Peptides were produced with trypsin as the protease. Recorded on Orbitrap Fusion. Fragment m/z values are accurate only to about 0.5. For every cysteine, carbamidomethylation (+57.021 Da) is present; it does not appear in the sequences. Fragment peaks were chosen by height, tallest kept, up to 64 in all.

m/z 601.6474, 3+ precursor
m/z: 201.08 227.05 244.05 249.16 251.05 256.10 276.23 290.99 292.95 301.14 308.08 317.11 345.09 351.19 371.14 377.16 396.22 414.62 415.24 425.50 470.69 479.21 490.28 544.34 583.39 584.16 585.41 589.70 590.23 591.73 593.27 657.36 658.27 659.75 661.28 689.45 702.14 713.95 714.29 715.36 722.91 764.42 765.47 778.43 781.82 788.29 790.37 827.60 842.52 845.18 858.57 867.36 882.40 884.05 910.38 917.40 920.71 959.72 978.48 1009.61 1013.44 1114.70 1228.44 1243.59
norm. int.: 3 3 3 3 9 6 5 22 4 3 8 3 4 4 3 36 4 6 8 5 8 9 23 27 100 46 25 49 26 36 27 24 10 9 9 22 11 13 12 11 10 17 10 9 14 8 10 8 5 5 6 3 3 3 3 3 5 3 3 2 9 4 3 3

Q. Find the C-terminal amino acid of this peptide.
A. The residue is arginine (R).

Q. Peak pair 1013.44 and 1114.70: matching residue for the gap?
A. A gap of 101.26 fits threonine (T), residue mass 101.05.

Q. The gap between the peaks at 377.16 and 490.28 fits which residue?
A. Difference 113.12, in line with leucine or isoleucine (L/I) (residue mass 113.08).

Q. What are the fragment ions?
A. 276.23 = y2, 377.16 = y3, 490.28 = y4, 544.34 = y5-17 or y10-18^2, 583.39 = a6, 593.27 = b6-18, 657.36 = b13^2, 689.45 = y7, 702.14 = y13^2, 713.95 = b14^2, 764.42 = b15^2, 790.37 = y8, 827.60 = b8, 1013.44 = b9, 1114.70 = b10

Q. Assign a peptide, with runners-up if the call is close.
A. ETLGPISEWTGAAITTR (prob. 0.99)